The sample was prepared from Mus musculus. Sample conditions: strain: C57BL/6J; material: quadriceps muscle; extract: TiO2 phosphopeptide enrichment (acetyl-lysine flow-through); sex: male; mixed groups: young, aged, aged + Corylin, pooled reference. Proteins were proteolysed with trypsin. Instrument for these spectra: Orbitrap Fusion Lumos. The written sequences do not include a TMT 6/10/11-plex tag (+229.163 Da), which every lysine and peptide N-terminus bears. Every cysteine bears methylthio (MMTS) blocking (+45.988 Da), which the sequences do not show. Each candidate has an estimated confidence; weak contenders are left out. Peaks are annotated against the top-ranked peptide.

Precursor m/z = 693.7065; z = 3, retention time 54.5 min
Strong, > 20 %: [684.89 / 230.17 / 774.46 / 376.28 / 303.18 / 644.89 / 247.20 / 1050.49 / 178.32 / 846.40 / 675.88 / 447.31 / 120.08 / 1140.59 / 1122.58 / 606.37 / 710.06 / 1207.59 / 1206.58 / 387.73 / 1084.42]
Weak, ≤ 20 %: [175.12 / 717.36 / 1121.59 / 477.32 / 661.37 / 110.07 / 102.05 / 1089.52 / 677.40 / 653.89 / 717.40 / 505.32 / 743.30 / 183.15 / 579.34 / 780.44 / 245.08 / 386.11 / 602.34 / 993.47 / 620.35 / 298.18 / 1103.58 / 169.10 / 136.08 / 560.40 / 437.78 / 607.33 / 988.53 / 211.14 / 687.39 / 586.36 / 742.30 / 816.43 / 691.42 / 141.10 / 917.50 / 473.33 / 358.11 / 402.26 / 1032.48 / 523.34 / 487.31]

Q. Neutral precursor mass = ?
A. That works out to 2078.098 Da: (m/z − 1.00728) × 3.

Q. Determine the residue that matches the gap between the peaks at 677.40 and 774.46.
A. The gap equals 97.06 and corresponds to proline (P), which has a residue mass of 97.05.

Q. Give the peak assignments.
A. 376.28 y1+ +K; 477.32 y2+ +T; 606.37 y3+ +E; 677.40 y4+ +A; 774.46 y5+ +P; 387.73 y5++; 602.34 b4+; 717.36 b5+ +N(deam); 846.40 b6+ +E; 993.47 b7+ +F; 1050.49 b8+ +G; 1206.58 b10+ +VG; 1032.48 b8-H2O+; 102.05 E immonium; 120.08 F immonium; 230.17 whole tag; 1207.59 b10+ M+1

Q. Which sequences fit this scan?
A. VSGEN(deam)EFGVGVPAETK (prob. 99%)